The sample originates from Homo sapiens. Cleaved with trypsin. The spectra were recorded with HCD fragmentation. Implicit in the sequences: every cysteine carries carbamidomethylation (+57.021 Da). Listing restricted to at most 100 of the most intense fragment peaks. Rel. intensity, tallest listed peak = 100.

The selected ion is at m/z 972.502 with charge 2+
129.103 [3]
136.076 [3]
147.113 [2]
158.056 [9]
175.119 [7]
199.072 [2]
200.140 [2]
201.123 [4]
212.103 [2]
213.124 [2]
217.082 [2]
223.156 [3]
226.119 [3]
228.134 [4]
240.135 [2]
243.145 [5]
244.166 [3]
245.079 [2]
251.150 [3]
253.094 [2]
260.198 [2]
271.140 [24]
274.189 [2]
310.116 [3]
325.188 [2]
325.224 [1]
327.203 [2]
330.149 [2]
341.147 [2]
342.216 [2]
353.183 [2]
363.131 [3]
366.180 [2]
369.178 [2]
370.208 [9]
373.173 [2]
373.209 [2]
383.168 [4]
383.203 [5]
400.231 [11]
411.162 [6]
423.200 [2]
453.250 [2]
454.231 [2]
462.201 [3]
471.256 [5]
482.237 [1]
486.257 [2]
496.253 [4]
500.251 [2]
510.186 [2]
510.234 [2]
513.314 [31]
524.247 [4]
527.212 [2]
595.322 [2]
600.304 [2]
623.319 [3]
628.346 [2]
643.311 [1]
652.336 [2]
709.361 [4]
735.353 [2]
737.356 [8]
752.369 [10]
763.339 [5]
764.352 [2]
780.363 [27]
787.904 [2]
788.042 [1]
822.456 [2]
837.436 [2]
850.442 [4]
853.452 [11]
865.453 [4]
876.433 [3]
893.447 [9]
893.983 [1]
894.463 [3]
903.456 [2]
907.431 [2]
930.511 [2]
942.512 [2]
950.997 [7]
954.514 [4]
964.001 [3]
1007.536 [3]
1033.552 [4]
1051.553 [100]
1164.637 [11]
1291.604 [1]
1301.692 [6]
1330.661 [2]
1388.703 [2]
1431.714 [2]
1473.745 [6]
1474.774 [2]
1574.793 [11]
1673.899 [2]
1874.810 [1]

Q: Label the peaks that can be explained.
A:
ion	m/z
y1 +R	175.119
y3 +PQ	400.231
y4 +L	513.314
y5 +D	628.346
y7 +PQ	853.452
y9 +PT	1051.553
y10 +I	1164.637
y11 +H	1301.692
y13 +GD	1473.745
y14 +T	1574.793
y14^2+	787.904
y15^2+ +V	837.436
y16^2+ +L	893.983
b1 +(+43.01)-N	158.056
b2 +L	271.140
b3 +V	370.208
b4 +T	471.256
b6 +GD	643.311
b7 +H	780.363
b8 +I	893.447
y3-17	383.203
y9-18	1033.552
b3-17	353.183
b4-18	453.250
b4-17	454.231
b7-17	763.339
a2	243.145
a3	342.216
a7	752.369
a8	865.453
VT internal	201.123
HI-28 internal	223.156
PQ internal	226.119
HI internal	251.150
DH internal	253.094
GDH internal	310.116
PQD internal	341.147
DHI internal	366.180
VTGD internal	373.173
TGDH internal	411.162
GDHI internal	423.200

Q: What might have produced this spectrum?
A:
* (+43.01)-NLVTGDHIPTPQDLPQR | confident

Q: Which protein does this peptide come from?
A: Alpha-endosulfine (ENSA, O43768), residues 90 to 106.

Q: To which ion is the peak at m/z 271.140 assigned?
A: m/z 271.140, ion b2, the first 2 residues (NL), charge 1+.